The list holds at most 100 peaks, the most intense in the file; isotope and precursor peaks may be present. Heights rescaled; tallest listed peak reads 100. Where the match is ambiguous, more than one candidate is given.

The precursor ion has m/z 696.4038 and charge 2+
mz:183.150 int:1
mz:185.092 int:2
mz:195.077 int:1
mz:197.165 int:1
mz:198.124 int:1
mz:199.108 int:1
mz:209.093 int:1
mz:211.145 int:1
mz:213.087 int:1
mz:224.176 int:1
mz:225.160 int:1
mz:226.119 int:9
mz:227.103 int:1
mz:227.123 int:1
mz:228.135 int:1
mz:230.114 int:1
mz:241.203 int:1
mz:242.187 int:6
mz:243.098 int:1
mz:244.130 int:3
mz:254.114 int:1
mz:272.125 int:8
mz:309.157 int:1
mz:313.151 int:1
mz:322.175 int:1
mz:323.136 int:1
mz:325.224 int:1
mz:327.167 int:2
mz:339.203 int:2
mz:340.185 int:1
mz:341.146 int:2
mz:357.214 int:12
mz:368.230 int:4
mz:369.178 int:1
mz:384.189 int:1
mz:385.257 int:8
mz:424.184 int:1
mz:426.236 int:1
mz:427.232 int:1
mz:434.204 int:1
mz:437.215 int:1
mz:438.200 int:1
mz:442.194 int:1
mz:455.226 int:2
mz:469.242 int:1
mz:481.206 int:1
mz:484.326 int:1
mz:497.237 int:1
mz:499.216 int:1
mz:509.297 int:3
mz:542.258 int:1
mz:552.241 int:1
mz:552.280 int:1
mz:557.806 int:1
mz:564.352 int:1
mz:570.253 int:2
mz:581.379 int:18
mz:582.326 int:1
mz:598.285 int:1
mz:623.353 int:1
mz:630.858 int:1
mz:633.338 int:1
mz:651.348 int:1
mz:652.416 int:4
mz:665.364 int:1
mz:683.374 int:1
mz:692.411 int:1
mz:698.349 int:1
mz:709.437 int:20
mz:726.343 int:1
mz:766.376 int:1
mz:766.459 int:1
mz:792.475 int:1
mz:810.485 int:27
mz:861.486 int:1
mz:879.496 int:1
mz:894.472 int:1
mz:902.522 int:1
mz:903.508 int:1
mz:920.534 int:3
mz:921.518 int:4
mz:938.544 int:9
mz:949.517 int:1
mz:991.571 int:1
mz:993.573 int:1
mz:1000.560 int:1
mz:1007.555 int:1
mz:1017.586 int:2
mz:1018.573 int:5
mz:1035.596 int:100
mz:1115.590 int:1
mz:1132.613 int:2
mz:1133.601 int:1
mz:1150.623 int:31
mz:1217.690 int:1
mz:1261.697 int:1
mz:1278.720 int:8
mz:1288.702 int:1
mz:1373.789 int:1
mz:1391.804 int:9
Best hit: IKDPQTGAPVPLR
Match confidence: 99%
Modified residues: none
Molecular formula: C62H106N18O18
Mass error: -0.1 ppm
Bonds covered: 11 of 12
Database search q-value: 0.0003
From protein: Acetyl-CoA carboxylase (ACC1, Q00955)
Location: 1429-1441
Neutral mass: 1390.793 Da
Specificity: one end was not made by the enzyme
Explained peaks:
* 1035.596 = y10
* 1150.623 = y11
* 810.485 = y8
* 709.437 = y7
* 581.379 = y5
* 357.214 = b3
* 1391.804 = p
* 226.119 = internal-PQ
* 938.544 = y9
* 1278.720 = y12
* 385.257 = y3
* 242.187 = b2
* 1018.573 = y10-NH3
* 368.230 = y3-NH3
* 652.416 = y6
* 921.518 = y9-NH3
* 509.297 = y10-H2O++
* 920.534 = y9-H2O
* 244.130 = internal-KD
* 327.167 = internal-PQT
* 1132.613 = y11-H2O
* 455.226 = internal-PQTGA
* 1017.586 = y10-H2O
* 339.203 = b3-H2O
* 341.146 = internal-DPQ
* 185.092 = internal-DP-CO
* 1007.555 = b10
* 198.124 = internal-PQ-CO
* 1133.601 = y11-NH3
* 792.475 = y8-H2O
* 442.194 = internal-DPQT
* 213.087 = internal-DP
* 230.114 = internal-QT
* 564.352 = y5-NH3
* 225.160 = b2-NH3
* 309.157 = internal-PQT-H2O
* 484.326 = y4
* 1261.697 = y12-NH3
* 582.326 = b5
* 683.374 = b6
* 469.242 = internal-KDPQ
* 384.189 = internal-PQTG
* 340.185 = b3-NH3
* 211.145 = internal-PL
* 183.150 = internal-PL-CO
* 665.364 = b6-H2O
* 1217.690 = b12
* 692.411 = y7-NH3
* 630.858 = y12-H2O++
* 227.123 = internal-PQ isotope
* 552.280 = internal-PQTGAP
* 224.176 = b2-H2O

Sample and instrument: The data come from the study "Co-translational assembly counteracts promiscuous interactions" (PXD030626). Sample source (organism): Saccharomyces cerevisiae. Sample conditions: material: affinity pull-down eluate. Protease used: trypsin. What were the spectra measured on? Orbitrap Fusion Lumos. Multiply charged fragments may be listed at their singly charged m/z, since the data were charge-deconvoluted.